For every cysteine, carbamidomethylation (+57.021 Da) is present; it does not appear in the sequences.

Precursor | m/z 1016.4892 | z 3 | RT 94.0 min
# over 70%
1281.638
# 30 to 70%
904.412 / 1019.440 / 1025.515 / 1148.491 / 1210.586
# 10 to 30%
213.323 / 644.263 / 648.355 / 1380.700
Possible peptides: {"ADRDGEFLDEKDLYVANAYVDEGTTLK": 0.90}
Modifications: none | Error: +1.6 ppm | Share of listed intensity explained: 93% | Backbone bonds with an ion: 9 of 26 | Protein: 50S ribosomal protein L22 (rplV, A0ACD4B4S6) | Protein positions: 63-89 | Observed mass: 3046.446 Da | Residues whose order the peaks leave open: A1-E6, F7-L8, K11-Y14, N17-A18, Y19-D21, E22-K27
Fragment matches: y6 648.355, y9 1025.515, y11 1210.586, y12 1281.638, y13 1380.700, b6 644.263, b8 904.412, b9 1019.440, b10 1148.491

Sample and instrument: Species: Microbacterium sp. Enzymatic digestion was performed using trypsin. Source instrument: Q Exactive HF.